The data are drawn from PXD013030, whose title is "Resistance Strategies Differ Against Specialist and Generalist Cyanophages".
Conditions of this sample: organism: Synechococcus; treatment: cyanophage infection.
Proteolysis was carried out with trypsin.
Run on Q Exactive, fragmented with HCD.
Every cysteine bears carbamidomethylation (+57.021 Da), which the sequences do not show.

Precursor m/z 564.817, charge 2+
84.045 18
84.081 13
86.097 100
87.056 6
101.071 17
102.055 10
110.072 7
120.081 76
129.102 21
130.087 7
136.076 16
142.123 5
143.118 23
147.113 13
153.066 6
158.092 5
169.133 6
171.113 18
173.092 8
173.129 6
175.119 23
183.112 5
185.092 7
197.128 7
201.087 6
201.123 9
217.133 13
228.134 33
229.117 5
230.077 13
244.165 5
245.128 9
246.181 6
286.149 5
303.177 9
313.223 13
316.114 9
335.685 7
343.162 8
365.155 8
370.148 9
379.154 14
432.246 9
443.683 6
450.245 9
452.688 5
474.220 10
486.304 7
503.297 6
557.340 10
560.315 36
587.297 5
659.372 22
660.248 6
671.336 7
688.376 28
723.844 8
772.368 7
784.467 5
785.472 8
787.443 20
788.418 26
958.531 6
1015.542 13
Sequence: LGGLEGAVGEVK
Confidence: confident
Runners-up: n/a
Mods: none
Bond coverage: 8 of 11
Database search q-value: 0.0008
Neutral mass: 1127.619 Da
Annotated peaks:
y1: 147.113
y2: 246.181
y4: 432.246
y7: 659.372
y8: 788.418
y11: 1015.542
b2: 171.113
b3: 228.134
y1-H2O: 129.102
y1-NH3: 130.087
a2: 143.118
immonium E-H2O: 84.045
immonium K-NH3: 84.081
immonium L/I: 86.097
immonium E: 102.055